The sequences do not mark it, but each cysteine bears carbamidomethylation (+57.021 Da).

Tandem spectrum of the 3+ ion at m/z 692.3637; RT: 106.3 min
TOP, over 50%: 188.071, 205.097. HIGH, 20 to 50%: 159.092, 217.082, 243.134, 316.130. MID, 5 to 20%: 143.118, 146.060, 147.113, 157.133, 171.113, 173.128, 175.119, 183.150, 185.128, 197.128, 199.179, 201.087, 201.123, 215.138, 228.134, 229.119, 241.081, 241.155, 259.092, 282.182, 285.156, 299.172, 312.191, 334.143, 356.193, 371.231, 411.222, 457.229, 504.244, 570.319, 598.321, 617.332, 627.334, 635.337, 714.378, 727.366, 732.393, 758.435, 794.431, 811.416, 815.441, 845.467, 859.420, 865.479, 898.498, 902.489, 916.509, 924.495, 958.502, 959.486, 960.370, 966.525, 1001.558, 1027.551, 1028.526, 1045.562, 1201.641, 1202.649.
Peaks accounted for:
  143.118 a2
  159.092 imm(W)
  171.113 b2
  205.097 y1
  282.182 internal-PLA
  285.156 internal-GLN
  299.172 internal-LNA
  312.191 internal-TPL
  316.130 y2-18
  334.143 y2
  356.193 internal-GLNA
  371.231 b4
  411.222 internal-PLAE
  617.332 b6-18
  635.337 b6
  714.378 b7-18
  732.393 b7
  845.467 b8
  898.498 b9-18
  916.509 b9
  1027.551 b10-18
  1045.562 b10
  1201.641 b12
  1202.649 b12 M+1
Proposed sequence: LGLSYTPLAEVGLNALEEW
Estimated confidence: 0.99
Protein's organism: Homo sapiens | Neutral mass: 2074.069 Da | Residues whose order the peaks leave open: L1-G2, L3-S4, Y5-T6, V11-G12, L13-E17

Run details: Sample: Homo sapiens. The sample: material: cells; extract: anti-Flag immunoprecipitation. Proteolytic enzyme: trypsin. Peptides were fragmented with HCD and the spectra were recorded on Q Exactive HF.